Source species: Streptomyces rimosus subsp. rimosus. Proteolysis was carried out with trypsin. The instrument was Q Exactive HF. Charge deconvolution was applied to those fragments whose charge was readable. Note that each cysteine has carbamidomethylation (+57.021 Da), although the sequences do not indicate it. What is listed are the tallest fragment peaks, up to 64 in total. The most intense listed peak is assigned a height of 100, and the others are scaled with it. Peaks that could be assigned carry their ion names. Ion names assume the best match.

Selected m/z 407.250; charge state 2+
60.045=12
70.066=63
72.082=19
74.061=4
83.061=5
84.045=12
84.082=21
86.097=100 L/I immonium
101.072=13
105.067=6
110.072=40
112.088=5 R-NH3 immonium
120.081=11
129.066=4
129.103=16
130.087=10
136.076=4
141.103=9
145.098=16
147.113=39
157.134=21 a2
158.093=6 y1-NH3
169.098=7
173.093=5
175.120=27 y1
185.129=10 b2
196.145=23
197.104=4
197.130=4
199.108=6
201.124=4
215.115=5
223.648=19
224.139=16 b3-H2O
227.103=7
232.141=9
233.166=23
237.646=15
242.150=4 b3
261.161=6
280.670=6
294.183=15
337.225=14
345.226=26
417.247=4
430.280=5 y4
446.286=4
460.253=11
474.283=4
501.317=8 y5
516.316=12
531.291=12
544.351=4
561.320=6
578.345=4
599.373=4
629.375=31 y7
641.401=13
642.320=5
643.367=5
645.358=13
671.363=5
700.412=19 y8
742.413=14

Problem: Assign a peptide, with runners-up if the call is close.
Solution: IAGAAIAAR (high); alternatively ALGAALAAR (very low)

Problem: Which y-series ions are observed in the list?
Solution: y1, y4, y5, y7 and y8.

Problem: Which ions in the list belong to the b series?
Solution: b2 and b3.

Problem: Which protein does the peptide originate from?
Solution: Dihydrolipoyl dehydrogenase (lpd2, A0ABY3Z5H4), residues 336 to 344.